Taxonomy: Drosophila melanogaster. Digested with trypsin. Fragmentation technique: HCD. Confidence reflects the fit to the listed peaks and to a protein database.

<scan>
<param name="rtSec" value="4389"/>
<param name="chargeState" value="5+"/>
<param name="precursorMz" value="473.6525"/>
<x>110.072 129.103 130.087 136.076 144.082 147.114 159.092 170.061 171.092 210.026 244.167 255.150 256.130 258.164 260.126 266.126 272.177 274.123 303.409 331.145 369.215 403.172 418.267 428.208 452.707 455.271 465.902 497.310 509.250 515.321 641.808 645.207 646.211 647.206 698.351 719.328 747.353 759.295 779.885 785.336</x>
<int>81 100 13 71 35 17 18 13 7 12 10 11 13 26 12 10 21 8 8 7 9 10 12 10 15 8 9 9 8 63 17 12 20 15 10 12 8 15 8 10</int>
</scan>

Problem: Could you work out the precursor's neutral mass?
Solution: Computed: 2363.226 Da. Method: (m/z − 1.00728) × 5.

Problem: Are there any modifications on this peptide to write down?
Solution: No, there is none to report.

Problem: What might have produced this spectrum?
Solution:
  HQSGHNSGVIHAGIYYKPGTLK: 99%

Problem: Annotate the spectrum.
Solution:
110.072: imm(H)
129.103: y1-H2O
130.087: y1-NH3
136.076: imm(Y)
147.114: y1
256.130: int(PGT)
258.164: y5++
266.126: b2
274.123: b5++
331.145: b6++
369.215: int(PGTL)
403.172: b8++
418.267: y4
428.208: b13+++
452.707: b9++
465.902: b14+++
497.310: y5-H2O
509.250: b10++
515.321: y5
641.808: b13++
698.351: b14++
779.885: b15++

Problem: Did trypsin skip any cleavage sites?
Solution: No site was missed.

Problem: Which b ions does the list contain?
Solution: b2, b5, b6, b8, b9, b10, b13, b14 and b15.

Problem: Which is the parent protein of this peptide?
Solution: L-2-hydroxyglutarate dehydrogenase, mitochondrial (L2HGDH, Q9VJ28), residues 82 to 103.

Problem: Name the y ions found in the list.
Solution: y1, y4 and y5.